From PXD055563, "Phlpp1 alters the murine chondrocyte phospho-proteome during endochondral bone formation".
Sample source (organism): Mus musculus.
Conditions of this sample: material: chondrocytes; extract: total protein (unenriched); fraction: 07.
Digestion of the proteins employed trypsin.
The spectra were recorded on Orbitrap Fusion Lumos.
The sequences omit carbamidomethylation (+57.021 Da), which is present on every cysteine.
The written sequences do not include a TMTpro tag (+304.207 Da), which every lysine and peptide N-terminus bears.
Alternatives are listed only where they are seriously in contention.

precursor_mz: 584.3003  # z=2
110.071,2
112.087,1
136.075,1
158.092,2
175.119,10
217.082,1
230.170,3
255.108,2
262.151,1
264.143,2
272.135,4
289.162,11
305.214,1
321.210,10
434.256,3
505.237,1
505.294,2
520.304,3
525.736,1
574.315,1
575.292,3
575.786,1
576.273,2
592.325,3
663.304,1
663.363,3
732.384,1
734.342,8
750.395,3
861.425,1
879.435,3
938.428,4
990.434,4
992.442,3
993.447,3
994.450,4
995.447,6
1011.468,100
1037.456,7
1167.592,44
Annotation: y1 +R (175.119), y2 +N (289.162), y4 +SE (505.237), y5 +A (576.273), y6 +S (663.304), y7 +A (734.342), b1 +E (434.256), b2 +A (505.294), b3 +S (592.325), b4 +A (663.363), b5 +S (750.395), b6 +E (879.435), y1-NH3 (158.092), y2-NH3 (272.135), b3-H2O (574.315), b5-H2O (732.384), b6-H2O (861.425), p-H2O 2+ (575.292), p-NH3 2+ (575.786), p (1167.592), R-NH3 immonium (112.087), whole tag (305.214)
Plausible peptides:
#1 EASASENR (99%)
Mods: only the fixed ones; Elemental formula: C40[13C]7H79N13[15N]2O19; Monoisotopic mass: 1166.5852 Da; Precursor error: +0.7 ppm; Bonds covered: 7 of 7; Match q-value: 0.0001; Organism: Mus musculus; Observed mass: 1166.586 Da; Residues the ladder does not order: none